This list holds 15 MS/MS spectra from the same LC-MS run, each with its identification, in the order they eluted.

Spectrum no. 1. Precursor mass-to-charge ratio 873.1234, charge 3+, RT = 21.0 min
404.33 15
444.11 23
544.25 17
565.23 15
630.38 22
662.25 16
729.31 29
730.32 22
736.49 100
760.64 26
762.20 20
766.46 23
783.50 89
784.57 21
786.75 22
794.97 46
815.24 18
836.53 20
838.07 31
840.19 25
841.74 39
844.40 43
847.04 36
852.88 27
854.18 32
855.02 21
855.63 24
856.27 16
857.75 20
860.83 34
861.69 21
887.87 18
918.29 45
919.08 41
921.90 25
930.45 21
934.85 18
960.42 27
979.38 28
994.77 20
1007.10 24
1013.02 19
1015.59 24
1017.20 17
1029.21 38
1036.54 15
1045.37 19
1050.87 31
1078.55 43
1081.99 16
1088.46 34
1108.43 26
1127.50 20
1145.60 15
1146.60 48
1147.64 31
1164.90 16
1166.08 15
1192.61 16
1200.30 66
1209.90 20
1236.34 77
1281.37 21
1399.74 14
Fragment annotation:
m/z 404.33: y4
m/z 630.38: y6
m/z 729.31: y7
m/z 1015.59: y10
m/z 1146.60: y11
m/z 794.97: y15++
m/z 844.40: y16++
m/z 918.29: y17++
m/z 444.11: b4
m/z 783.50: b7
m/z 930.45: b8
m/z 736.49: b13++
m/z 994.77: b18++
m/z 1050.87: b19++
m/z 1164.90: b21++
m/z 1236.34: b23++
m/z 1200.30: b22++ or y22-H2O++
m/z 784.57: b7 13C
m/z 1147.64: y11 13C
Top hit: SIENPEIFVQTNVMGTQVLLDAAK, probable
Precursor error: +0.6 ppm | Cleavages seen: 12 of 23

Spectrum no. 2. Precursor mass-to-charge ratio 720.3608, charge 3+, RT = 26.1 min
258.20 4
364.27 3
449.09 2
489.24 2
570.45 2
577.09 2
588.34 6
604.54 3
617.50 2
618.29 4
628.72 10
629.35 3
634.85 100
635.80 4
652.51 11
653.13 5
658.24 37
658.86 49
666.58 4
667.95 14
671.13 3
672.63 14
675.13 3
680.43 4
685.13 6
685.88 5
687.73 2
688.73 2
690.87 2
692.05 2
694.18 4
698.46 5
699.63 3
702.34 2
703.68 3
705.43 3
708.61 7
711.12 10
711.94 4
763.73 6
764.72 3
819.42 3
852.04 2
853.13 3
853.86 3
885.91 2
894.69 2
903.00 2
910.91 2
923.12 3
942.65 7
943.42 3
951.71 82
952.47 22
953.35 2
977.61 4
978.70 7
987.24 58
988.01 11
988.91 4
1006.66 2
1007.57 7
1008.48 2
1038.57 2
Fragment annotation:
m/z 705.43: y7
m/z 819.42: y8
m/z 977.61: y10
m/z 903.00: y18++
m/z 951.71: y19++
m/z 634.85: y19+++
m/z 987.24: y20++
m/z 658.24: y20+++
m/z 698.46: b7
m/z 652.51: y20-H2O+++
Top hit: SVAPVEDVKGEAGTNAGGMLEK, secure
Precursor error: +1.4 ppm | Cleavages seen: 7 of 21

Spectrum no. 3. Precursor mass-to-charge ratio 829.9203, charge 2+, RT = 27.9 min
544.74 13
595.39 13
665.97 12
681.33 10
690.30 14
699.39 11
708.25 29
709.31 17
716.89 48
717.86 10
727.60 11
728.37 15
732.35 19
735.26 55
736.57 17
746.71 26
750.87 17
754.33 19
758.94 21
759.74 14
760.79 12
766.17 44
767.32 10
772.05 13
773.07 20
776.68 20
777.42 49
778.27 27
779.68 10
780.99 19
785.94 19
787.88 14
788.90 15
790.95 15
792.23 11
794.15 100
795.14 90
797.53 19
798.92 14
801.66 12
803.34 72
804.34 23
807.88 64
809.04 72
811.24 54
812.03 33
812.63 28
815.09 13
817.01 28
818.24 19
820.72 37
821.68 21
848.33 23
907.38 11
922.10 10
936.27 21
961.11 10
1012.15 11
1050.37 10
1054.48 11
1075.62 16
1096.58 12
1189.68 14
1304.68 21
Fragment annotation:
m/z 735.26: y6
m/z 848.33: y7
m/z 1075.62: y9
m/z 1189.68: y10
m/z 595.39: y10++
m/z 1304.68: y11
m/z 716.89: y12++
m/z 811.24: b7
m/z 681.33: b6-NH3
m/z 907.38: b8-NH3
m/z 1054.48: b9-NH3
m/z 820.72: prec-H2O++
Top hit: LLQDNNLIFC(+57.02)SHGK, secure
Precursor error: +0.9 ppm | Cleavages seen: 6 of 13

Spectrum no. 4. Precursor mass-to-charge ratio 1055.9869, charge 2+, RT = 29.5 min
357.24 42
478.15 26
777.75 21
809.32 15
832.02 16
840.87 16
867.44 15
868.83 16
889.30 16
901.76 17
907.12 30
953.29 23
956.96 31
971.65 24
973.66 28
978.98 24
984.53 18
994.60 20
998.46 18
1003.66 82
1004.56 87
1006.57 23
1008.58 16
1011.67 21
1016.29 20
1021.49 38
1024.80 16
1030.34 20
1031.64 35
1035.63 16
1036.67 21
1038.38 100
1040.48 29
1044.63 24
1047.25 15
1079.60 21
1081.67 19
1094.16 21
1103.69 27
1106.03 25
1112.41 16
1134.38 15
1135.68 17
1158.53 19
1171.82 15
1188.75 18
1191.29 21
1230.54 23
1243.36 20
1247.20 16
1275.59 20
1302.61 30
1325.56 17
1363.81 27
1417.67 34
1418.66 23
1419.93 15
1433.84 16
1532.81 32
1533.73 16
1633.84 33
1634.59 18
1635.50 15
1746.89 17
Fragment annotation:
m/z 357.24: y3
m/z 1302.61: y10
m/z 1417.67: y11
m/z 1532.81: y12
m/z 1633.84: y13
m/z 1746.89: y14
m/z 1006.57: y17++
m/z 478.15: b5
m/z 809.32: b8
m/z 1230.54: b11
m/z 1047.25: prec-H2O++
m/z 1418.66: y11 13C
m/z 1533.73: y12 13C
Top hit: VAGHLTDDYEEMTYEPLK, probable
Precursor error: +1.3 ppm | Cleavages seen: 8 of 17 | Protein: Vitamin B12-dependent ribonucleotide reductase (B2M23_17070, A0AAC9QWY7)

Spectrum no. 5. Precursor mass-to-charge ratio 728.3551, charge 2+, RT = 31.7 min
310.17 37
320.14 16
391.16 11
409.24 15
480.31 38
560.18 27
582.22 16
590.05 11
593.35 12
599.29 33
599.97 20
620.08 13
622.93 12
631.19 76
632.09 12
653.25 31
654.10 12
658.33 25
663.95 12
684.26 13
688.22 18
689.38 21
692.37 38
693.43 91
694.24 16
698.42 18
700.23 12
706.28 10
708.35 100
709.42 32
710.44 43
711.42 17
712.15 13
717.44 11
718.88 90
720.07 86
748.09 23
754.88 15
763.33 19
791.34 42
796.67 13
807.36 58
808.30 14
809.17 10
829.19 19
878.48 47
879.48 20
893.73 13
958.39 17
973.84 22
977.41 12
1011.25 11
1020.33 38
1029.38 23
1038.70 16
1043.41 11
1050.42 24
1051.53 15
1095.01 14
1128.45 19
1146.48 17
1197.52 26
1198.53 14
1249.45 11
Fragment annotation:
m/z 310.17: y2
m/z 409.24: y3
m/z 480.31: y4
m/z 593.35: y5
m/z 708.35: y6
m/z 807.36: y7
m/z 878.48: y8
m/z 1050.42: y10
m/z 1197.52: y11
m/z 599.29: y11++
m/z 663.95: y12++
m/z 1146.48: b11
m/z 391.16: y3-H2O
m/z 560.18: b5-H2O
m/z 631.19: b6-H2O
m/z 958.39: b9-H2O
m/z 1029.38: b10-H2O
m/z 1128.45: b11-H2O
m/z 632.09: b6-H2O 13C
m/z 709.42: y6 13C
m/z 808.30: y7 13C
m/z 879.48: y8 13C
m/z 1051.53: y10 13C
m/z 1198.53: y11 13C
Top hit: EEFGDAVDIAVYK, secure
Precursor error: +1.9 ppm | Cleavages seen: 10 of 12

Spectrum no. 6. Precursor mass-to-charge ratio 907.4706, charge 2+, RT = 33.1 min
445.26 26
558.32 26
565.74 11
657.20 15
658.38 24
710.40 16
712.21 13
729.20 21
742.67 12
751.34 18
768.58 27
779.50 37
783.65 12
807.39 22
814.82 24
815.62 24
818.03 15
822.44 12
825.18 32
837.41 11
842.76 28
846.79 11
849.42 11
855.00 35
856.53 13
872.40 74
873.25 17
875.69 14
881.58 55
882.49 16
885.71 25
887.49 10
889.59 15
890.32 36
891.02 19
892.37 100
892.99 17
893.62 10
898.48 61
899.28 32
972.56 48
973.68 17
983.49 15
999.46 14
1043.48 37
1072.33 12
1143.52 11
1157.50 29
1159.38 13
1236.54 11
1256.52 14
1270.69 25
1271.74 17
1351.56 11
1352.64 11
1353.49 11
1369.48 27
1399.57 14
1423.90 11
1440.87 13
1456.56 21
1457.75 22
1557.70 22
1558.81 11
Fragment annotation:
m/z 445.26: y4
m/z 558.32: y5
m/z 972.56: y9
m/z 1043.48: y10
m/z 1157.50: y11
m/z 1270.69: y12
m/z 1399.57: y13
m/z 1456.56: y14
m/z 1557.70: y15
m/z 779.50: y15++
m/z 814.82: y16++
m/z 657.20: b7
m/z 1143.52: b12
m/z 1256.52: b13
m/z 1369.48: b14
m/z 1351.56: b14-H2O
m/z 1352.64: b14-NH3
m/z 898.48: prec-H2O++
m/z 973.68: y9 13C
m/z 1271.74: y12 13C
m/z 1353.49: b14-NH3 13C
m/z 1457.75: y14 13C
m/z 1558.81: y15 13C
Top hit: NAATGELNAGDEIIANLK, secure
Precursor error: +2.7 ppm | Cleavages seen: 11 of 17

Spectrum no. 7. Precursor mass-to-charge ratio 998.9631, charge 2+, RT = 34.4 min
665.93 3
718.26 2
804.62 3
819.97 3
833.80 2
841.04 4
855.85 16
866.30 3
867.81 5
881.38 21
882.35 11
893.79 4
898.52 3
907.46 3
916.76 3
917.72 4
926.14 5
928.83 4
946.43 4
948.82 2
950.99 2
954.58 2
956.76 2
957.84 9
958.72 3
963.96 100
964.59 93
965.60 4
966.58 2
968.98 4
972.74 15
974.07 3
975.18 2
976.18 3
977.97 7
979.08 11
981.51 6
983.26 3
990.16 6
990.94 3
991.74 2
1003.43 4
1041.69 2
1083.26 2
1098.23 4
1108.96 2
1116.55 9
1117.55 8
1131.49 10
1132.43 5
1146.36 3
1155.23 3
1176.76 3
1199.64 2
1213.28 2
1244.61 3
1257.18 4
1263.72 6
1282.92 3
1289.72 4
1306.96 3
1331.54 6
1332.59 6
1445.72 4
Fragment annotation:
m/z 881.38: y7
m/z 1131.49: y9
m/z 1244.61: y10
m/z 1331.54: y11
m/z 866.30: b7
m/z 1003.43: b8
m/z 1116.55: b9
m/z 882.35: y7 13C
m/z 1117.55: b9 13C
m/z 1132.43: y9 13C
Top hit: NC(+57.02)DYISLHIPFMEETK, probable
Precursor error: +2.3 ppm | Cleavages seen: 5 of 15

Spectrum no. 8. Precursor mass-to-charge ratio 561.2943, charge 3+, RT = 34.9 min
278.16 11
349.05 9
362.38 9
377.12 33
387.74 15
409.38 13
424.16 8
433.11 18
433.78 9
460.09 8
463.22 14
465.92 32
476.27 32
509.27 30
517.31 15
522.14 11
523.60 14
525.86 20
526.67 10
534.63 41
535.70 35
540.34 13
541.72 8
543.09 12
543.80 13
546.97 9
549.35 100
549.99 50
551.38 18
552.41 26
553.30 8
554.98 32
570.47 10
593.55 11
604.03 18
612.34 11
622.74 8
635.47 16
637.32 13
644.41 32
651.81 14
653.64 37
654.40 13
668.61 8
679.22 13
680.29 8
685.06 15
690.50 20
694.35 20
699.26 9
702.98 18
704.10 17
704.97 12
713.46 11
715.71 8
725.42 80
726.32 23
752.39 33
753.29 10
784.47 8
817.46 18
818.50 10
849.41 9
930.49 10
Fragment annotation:
m/z 362.38: y3
m/z 463.22: y4
m/z 549.99: y5
m/z 637.32: y6
m/z 752.39: y7
m/z 433.11: y8++
m/z 604.03: y11++
m/z 653.64: y12++
m/z 702.98: y13++
m/z 784.47: y14++
m/z 278.16: b3
m/z 377.12: b4
m/z 476.27: b5
m/z 817.46: b8
m/z 409.38: b8++
m/z 930.49: b9
m/z 465.92: b9++
m/z 523.60: b10++
m/z 753.29: y7 13C
m/z 818.50: b8 13C
Top hit: GGYVVDLLLDSSTSQK, secure
Precursor error: +2.4 ppm | Cleavages seen: 10 of 15

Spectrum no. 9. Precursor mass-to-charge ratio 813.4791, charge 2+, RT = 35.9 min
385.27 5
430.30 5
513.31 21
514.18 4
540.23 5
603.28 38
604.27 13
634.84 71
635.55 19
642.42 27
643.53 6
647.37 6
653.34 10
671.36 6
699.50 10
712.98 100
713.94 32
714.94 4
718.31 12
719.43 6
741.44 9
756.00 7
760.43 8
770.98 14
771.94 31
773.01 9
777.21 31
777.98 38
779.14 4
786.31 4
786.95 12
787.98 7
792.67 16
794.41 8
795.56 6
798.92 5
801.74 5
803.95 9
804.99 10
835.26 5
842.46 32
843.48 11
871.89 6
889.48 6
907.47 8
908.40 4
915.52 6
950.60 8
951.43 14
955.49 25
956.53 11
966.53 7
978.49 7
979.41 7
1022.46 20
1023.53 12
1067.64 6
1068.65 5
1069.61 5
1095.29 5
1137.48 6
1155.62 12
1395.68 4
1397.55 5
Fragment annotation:
m/z 513.31: y4
m/z 642.42: y5
m/z 741.44: y6
m/z 842.46: y7
m/z 955.49: y8
m/z 1155.62: y10
m/z 699.50: y12++
m/z 756.00: y13++
m/z 671.36: b6
m/z 540.23: b5-H2O
m/z 653.34: b6-H2O
m/z 966.53: b9-H2O
m/z 514.18: y4 13C
m/z 643.53: y5 13C
m/z 843.48: y7 13C
m/z 956.53: y8 13C
Top hit: DILESLITVEPLRK, secure
Precursor error: +2.3 ppm | Cleavages seen: 8 of 13 | Protein: Helix-turn-helix transcriptional regulator (B2M23_18825, A0AAC9QXM9)

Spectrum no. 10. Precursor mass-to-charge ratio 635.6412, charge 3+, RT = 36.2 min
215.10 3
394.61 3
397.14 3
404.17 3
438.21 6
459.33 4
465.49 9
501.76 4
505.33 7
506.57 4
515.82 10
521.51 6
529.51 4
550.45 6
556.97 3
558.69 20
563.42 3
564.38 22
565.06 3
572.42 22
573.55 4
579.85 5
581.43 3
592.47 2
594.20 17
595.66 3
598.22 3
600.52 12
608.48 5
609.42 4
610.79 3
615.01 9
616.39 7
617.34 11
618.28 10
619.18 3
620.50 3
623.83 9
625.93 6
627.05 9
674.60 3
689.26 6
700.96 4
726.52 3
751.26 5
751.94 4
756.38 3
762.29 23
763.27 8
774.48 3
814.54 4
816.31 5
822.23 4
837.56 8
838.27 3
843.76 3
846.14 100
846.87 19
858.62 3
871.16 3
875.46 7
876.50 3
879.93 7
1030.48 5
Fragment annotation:
m/z 404.17: y3
m/z 505.33: y4
m/z 762.29: y6
m/z 875.46: y7
m/z 558.69: y9++
m/z 846.14: y14++
m/z 215.10: b2
m/z 1030.48: b9
m/z 515.82: b9++
m/z 572.42: b10++
m/z 617.34: y5-NH3
m/z 763.27: y6 13C
m/z 876.50: y7 13C
Top hit: DVPGC(+57.02)LM(+15.99)QILQETQEK, probable
Precursor error: -0.1 ppm | Cleavages seen: 6 of 15

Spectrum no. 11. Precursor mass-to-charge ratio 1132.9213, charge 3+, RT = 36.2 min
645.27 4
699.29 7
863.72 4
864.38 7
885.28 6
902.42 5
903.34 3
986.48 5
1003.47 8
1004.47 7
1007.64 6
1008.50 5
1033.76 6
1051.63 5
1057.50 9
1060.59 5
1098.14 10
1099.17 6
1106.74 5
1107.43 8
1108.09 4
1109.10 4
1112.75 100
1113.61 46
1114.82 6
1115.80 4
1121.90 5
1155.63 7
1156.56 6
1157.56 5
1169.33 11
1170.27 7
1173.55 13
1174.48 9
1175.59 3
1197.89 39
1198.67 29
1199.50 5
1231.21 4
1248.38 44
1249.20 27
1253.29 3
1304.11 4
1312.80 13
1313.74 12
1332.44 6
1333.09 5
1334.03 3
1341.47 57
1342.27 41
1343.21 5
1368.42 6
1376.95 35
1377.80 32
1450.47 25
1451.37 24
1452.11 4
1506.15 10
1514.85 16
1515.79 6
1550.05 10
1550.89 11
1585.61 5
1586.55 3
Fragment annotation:
m/z 1007.64: y20++
m/z 1112.75: y22++
m/z 1169.33: y23++
m/z 1197.89: y24++
m/z 1248.38: y25++
m/z 1312.80: y26++
m/z 1341.47: y27++
m/z 1376.95: y28++
m/z 1450.47: y29++
m/z 1550.05: y31++
m/z 1585.61: y32++
m/z 1057.50: y32+++
m/z 645.27: b6
m/z 902.42: b9
m/z 1003.47: b10
m/z 1060.59: b11
m/z 1173.55: b12
m/z 986.48: b10-NH3
m/z 1155.63: b12-H2O
m/z 903.34: b9 13C
m/z 1174.48: b12 13C
Top hit: NLAAQFAGETGIPISSLGVIHDNPASAEAIYAAK, probable
Precursor error: +1.7 ppm | Cleavages seen: 11 of 33

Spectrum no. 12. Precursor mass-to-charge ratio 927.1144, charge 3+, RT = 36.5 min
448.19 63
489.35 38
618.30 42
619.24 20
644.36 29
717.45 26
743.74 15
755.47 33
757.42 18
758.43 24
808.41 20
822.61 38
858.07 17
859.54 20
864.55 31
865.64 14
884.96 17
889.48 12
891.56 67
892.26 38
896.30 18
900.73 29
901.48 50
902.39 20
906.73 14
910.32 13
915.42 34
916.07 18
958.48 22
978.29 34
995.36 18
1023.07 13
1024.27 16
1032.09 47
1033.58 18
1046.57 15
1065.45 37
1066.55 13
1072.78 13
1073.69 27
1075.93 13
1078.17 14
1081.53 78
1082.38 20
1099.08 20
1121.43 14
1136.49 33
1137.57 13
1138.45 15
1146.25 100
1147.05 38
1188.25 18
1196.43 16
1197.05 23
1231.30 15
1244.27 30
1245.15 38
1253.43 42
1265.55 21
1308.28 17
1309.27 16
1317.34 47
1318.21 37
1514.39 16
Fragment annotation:
m/z 489.35: y4
m/z 618.30: y5
m/z 717.45: y6
m/z 864.55: y7
m/z 978.29: y8
m/z 1065.45: y9
m/z 1136.49: y10
m/z 1265.55: y11
m/z 916.07: y16++
m/z 995.36: y18++
m/z 822.61: b15++
m/z 858.07: b16++
m/z 901.48: b17++
m/z 958.48: b18++
m/z 1032.09: b19++
m/z 1081.53: b20++
m/z 1146.25: b21++
m/z 1196.43: b22++
m/z 1253.43: b23++
m/z 1317.34: b24++
m/z 1023.07: b19-H2O++
m/z 1308.28: b24-H2O++
m/z 619.24: y5 13C
m/z 865.64: y7 13C
m/z 1066.55: y9 13C
m/z 1137.57: y10 13C
Top hit: GM(+15.99)AWLDTGTHDSLIEASNFVETIQK, secure
Precursor error: +1.5 ppm | Cleavages seen: 13 of 24 | Protein: Glucose-1-phosphate thymidylyltransferase (rfbA, A0AAC9QTH1)

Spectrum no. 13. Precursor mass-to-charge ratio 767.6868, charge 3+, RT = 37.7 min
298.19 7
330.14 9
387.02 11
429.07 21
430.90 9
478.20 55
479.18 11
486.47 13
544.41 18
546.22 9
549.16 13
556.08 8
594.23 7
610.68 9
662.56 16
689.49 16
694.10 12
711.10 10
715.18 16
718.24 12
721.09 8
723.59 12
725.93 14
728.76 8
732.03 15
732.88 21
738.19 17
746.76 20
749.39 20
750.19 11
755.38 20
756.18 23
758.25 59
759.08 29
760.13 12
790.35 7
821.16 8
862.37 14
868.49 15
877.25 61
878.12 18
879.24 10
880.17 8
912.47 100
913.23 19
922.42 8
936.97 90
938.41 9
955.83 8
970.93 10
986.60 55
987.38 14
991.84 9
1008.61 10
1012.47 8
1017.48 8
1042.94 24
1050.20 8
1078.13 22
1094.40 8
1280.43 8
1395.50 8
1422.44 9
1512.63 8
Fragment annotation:
m/z 478.20: y4
m/z 549.16: y5
m/z 662.56: y6
m/z 790.35: y7
m/z 1008.61: y9
m/z 936.97: y17++
m/z 986.60: y18++
m/z 1042.94: y19++
m/z 330.14: b3
m/z 544.41: b5
m/z 877.25: b16++
m/z 912.47: b17++
m/z 955.83: b18++
m/z 1078.13: b20++
m/z 479.18: y4 13C
Top hit: DTLVDPSDSTDFFAQIASEDK, secure
Precursor error: +2.3 ppm | Cleavages seen: 11 of 20

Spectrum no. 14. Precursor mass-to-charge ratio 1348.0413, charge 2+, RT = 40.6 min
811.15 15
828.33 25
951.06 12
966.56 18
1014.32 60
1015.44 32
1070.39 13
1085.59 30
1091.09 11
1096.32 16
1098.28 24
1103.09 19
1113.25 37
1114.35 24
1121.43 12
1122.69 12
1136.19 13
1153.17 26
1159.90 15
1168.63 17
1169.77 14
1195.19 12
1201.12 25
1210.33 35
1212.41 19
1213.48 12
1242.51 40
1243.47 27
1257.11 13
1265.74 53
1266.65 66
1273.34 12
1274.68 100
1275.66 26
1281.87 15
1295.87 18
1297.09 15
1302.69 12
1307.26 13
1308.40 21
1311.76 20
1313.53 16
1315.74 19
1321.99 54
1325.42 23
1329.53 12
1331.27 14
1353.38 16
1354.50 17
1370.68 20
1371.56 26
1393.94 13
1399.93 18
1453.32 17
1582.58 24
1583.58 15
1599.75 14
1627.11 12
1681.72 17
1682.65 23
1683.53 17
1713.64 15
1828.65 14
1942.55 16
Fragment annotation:
m/z 828.33: y6
m/z 1014.32: y7
m/z 1113.25: y8
m/z 1242.51: y9
m/z 1370.68: y10
m/z 1713.64: y13
m/z 1103.09: y17++
m/z 1168.63: y18++
m/z 1212.41: b10
m/z 1325.42: b11
m/z 1582.58: b13
m/z 1681.72: b14
m/z 1210.33: b19++
m/z 1274.68: b20++
m/z 1308.40: b11-NH3
m/z 1015.44: y7 13C
m/z 1114.35: y8 13C
m/z 1213.48: b10 13C
m/z 1243.47: y9 13C
m/z 1583.58: b13 13C
Top hit: MLDMFDDNDDIQEVWHNWNEE, secure
Precursor error: +1.5 ppm | Cleavages seen: 11 of 20

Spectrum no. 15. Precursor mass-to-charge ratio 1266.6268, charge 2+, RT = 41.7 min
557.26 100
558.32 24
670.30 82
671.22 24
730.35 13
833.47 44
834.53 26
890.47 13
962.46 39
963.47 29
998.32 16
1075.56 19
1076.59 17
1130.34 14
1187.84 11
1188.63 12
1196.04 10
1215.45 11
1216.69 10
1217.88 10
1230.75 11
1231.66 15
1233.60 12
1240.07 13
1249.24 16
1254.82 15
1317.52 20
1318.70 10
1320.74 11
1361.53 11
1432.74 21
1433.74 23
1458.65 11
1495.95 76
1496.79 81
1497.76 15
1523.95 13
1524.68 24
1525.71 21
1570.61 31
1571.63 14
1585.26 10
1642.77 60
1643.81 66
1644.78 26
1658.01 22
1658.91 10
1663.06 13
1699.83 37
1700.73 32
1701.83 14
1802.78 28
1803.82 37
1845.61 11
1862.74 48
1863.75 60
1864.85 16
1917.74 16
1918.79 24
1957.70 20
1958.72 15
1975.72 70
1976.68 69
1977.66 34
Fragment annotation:
m/z 557.26: y5
m/z 670.30: y6
m/z 833.47: y7
m/z 962.46: y8
m/z 1075.56: y9
m/z 1188.63: y10
m/z 1317.52: y11
m/z 1432.74: y12
m/z 1642.77: y14
m/z 1802.78: y15
m/z 1917.74: y16
m/z 730.35: b6
m/z 1215.45: b10
m/z 1570.61: b13
m/z 1699.83: b14
m/z 1862.74: b15
m/z 1975.72: b16
m/z 558.32: y5 13C
m/z 671.22: y6 13C
m/z 834.53: y7 13C
m/z 963.47: y8 13C
m/z 1318.70: y11 13C
m/z 1433.74: y12 13C
m/z 1571.63: b13 13C
m/z 1643.81: y14 13C
m/z 1700.73: b14 13C
m/z 1803.82: y15 13C
m/z 1863.75: b15 13C
m/z 1976.68: b16 13C
Top hit: IC(+57.02)EVLDC(+57.02)PIDELLEYLPNQAK, secure
Precursor error: +4.1 ppm | Cleavages seen: 11 of 20 | Protein: Transcriptional regulator (B2M23_05450, A0AAC9W2D8)

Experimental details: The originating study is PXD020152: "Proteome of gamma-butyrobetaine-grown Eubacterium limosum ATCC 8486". Organism: Eubacterium limosum. Sample conditions: strain: ATCC 8486; genome: CP019962.1; material: cells; treatment: gamma-butyrobetaine as growth substrate; dose: 50 mM; medium: defined anaerobic low salt medium. Proteins were proteolysed with trypsin. The experiment used Orbitrap Fusion as its mass spectrometer. Fragments were measured at unit resolution, so match them within 0.5 m/z.